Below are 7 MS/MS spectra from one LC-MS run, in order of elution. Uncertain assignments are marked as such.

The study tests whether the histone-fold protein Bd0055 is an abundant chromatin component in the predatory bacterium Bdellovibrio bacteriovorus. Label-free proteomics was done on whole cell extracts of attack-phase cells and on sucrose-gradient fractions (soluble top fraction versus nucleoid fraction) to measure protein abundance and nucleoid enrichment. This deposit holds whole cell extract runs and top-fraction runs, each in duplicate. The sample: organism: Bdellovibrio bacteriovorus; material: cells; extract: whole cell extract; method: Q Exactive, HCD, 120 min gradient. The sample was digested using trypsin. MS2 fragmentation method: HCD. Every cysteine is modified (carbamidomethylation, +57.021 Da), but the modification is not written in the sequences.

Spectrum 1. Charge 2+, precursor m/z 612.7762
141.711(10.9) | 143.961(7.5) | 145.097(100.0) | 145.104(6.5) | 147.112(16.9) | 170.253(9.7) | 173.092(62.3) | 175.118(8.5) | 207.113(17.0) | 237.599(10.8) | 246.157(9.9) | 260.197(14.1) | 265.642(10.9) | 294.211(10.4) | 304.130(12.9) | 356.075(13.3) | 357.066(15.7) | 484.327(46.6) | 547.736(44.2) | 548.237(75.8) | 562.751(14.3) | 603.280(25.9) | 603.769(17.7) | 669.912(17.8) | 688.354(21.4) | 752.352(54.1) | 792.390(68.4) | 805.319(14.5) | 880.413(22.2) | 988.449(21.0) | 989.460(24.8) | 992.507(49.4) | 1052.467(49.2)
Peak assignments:
147.112 → y1+
260.197 → y2+
752.352 → y6+
880.413 → y8+
1052.467 → y10+
173.092 → b2+
688.354 → y6-CH4SO+
145.097 → a2+
603.769 → precursor-H2O++
Best candidate: TAGDGASEEM(+15.99)LK
Confidence in the match: strong, 90%
Molecular formula: C48H81N13O22S
Calculated mass: 1223.5340 Da
Taxon: Bdellovibrio bacteriovorus

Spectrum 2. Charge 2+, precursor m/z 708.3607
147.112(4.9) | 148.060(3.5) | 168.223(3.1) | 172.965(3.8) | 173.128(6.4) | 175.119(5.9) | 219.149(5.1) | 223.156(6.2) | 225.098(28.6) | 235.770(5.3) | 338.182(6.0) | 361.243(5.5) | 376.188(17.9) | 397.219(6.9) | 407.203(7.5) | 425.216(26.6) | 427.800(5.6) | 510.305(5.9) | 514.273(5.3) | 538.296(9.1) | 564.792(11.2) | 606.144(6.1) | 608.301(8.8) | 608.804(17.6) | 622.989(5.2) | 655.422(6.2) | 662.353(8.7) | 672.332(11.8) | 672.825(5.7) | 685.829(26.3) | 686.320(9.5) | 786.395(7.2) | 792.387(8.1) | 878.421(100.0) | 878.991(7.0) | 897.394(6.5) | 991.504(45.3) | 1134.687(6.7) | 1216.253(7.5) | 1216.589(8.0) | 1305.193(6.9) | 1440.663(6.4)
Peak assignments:
175.119 → y1+
662.353 → y6+
878.421 → y8+
991.504 → y9+
564.792 → y10++
608.301 → y11++
425.216 → b4+
538.296 → b5+
407.203 → b4-H2O+
173.128 → a2+
397.219 → a4+
510.305 → a5+
225.098 → internal SH
338.182 → internal ISH
Best candidate: SISHISEASELSR
Confidence in the match: very strong, 99%
Molecular formula: C58H98N18O23
Calculated mass: 1414.7052 Da
Taxon: Bdellovibrio bacteriovorus

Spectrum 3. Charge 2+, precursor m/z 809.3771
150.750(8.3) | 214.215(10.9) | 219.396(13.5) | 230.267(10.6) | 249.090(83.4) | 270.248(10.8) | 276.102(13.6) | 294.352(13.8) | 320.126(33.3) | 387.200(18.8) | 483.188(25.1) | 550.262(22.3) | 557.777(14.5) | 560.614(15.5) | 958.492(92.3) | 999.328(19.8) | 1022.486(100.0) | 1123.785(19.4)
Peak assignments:
1022.486 → y10+
249.090 → b2+
320.126 → b3+
483.188 → b4+
Best candidate: M(+15.99)TAYLPASSDM(+15.99)TIGK
Confidence in the match: strong, 90%
Molecular formula: C68H112N16O25S2
Calculated mass: 1616.7426 Da
Taxon: Bdellovibrio bacteriovorus

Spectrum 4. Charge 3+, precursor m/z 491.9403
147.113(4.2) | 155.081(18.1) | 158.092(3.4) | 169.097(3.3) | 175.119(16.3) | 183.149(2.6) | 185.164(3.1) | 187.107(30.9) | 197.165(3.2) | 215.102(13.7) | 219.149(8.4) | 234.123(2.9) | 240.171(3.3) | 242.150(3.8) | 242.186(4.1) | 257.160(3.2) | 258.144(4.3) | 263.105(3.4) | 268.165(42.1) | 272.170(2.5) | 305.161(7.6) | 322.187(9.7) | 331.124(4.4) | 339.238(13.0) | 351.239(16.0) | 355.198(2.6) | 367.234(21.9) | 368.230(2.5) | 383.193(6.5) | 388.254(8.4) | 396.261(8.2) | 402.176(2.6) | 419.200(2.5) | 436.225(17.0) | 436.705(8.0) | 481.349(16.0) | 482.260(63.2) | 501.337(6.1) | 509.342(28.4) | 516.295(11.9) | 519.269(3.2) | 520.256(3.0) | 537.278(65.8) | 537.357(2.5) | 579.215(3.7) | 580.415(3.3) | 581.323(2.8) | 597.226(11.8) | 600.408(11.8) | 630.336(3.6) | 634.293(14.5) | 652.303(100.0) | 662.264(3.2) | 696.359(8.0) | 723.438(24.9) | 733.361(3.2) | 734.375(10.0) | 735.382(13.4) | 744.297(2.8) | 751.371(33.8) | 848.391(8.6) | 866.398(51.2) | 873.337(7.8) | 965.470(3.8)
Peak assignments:
175.119 → y1+
322.187 → y2+
436.225 → y3+
537.278 → y4+
652.303 → y5+
751.371 → y6+
866.398 → y7+
965.470 → y8+
242.186 → b2+
339.238 → b3+
396.261 → b4+
509.342 → b5+
723.438 → b7+
158.092 → y1-NH3+
305.161 → y2-NH3+
419.200 → y3-NH3+
519.269 → y4-H2O+
520.256 → y4-NH3+
634.293 → y5-H2O+
733.361 → y6-H2O+
848.391 → y7-H2O+
481.349 → a5+
155.081 → internal PG
187.107 → internal VD-CO
215.102 → internal VD
268.165 → internal IPG
331.124 → internal DTN
367.234 → internal PGLV
482.260 → internal PGLVD
Best candidate: KIPGLVDVDTNFR
Confidence in the match: very strong, 99%
Molecular formula: C66H108N18O20
Calculated mass: 1472.7987 Da

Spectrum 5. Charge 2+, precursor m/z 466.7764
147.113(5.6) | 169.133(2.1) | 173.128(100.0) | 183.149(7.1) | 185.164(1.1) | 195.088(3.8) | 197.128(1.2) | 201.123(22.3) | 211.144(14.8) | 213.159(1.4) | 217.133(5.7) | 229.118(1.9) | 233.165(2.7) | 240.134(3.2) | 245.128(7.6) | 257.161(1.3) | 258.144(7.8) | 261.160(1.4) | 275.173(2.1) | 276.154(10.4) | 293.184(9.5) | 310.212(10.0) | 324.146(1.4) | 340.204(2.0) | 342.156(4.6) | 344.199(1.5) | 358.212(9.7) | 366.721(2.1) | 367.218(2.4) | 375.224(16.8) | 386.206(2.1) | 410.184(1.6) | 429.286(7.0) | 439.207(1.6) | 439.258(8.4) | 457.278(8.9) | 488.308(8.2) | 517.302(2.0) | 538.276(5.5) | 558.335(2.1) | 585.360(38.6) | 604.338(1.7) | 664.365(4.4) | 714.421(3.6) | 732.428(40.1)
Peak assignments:
147.113 → y1+
276.154 → y2+
375.224 → y3+
488.308 → y4+
585.360 → y5+
293.184 → y5++
732.428 → y6+
366.721 → y6++
201.123 → b2+
258.144 → y2-H2O+
714.421 → y6-H2O+
173.128 → a2+
183.149 → internal PL-CO
185.164 → internal LV-CO
211.144 → internal PL
213.159 → internal LV
217.133 → internal FP-CO
229.118 → internal VE
233.165 → internal IF-CO
245.128 → internal FP
261.160 → internal IF
310.212 → internal PLV
358.212 → internal IFP
439.258 → internal PLVE
457.278 → internal FPLV
Best candidate: SIFPLVEK
Confidence in the match: very strong, 99%
Molecular formula: C45H73N9O12
Calculated mass: 931.5379 Da
Taxon: Bdellovibrio bacteriovorus
Probably mixed in: GHFPVPVFLEQK [z=3] - b2+ 195.088, y2+ 275.173, b3+ 342.156, b4+ 439.207, b5+ 538.276, y5+ 664.365

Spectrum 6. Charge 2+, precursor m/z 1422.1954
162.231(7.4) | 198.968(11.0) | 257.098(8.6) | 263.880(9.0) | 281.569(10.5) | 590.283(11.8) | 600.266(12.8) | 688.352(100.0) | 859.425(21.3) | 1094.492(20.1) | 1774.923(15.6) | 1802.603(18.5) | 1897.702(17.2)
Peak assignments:
688.352 → y6+
1094.492 → y9+
859.425 → b7+
Best candidate: VEEQIIM(+15.99)IFAAGNAFVDQYPETDVK
Confidence in the match: weak, 60%

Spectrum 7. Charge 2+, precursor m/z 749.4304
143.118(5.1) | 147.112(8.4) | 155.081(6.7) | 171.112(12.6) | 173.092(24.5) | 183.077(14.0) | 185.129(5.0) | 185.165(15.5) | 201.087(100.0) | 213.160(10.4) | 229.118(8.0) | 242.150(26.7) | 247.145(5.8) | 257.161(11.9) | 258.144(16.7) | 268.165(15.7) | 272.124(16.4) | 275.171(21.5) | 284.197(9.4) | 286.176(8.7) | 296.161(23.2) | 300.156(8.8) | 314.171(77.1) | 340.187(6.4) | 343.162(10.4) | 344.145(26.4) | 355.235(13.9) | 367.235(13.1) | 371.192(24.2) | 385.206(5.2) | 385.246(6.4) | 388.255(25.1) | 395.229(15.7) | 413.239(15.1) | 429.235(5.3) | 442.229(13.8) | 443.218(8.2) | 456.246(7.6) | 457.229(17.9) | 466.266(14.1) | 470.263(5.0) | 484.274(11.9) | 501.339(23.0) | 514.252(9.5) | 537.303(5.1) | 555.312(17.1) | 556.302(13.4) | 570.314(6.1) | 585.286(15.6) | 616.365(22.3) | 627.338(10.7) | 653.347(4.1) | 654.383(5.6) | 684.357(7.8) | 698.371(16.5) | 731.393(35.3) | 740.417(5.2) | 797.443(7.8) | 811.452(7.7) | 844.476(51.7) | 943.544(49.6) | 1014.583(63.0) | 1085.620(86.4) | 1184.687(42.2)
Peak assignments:
147.112 → y1+
275.171 → y2+
388.255 → y3+
501.339 → y4+
616.365 → y5+
731.393 → y6+
844.476 → y7+
943.544 → y8+
1014.583 → y9+
1085.620 → y10+
1184.687 → y11+
201.087 → b2+
314.171 → b3+
413.239 → b4+
484.274 → b5+
555.312 → b6+
654.383 → b7+
257.161 → y2-H2O+
258.144 → y2-NH3+
183.077 → b2-H2O+
296.161 → b3-H2O+
395.229 → b4-H2O+
466.266 → b5-H2O+
537.303 → b6-H2O+
173.092 → a2+
286.176 → a3+
385.246 → a4+
740.417 → precursor-H2O++
143.118 → internal VA-CO
171.112 → internal VA
185.129 → internal AI
185.165 → internal IV-CO
213.160 → internal IV
229.118 → internal ID
242.150 → internal LQ
284.197 → internal AIV
344.145 → internal IDD
355.235 → internal LLQ
457.229 → internal IDDL
470.263 → internal DLLQ
Best candidate: EAIVAAVIDDLLQK
Confidence in the match: very strong, 99%
Molecular formula: C67H116N16O22
Calculated mass: 1496.8450 Da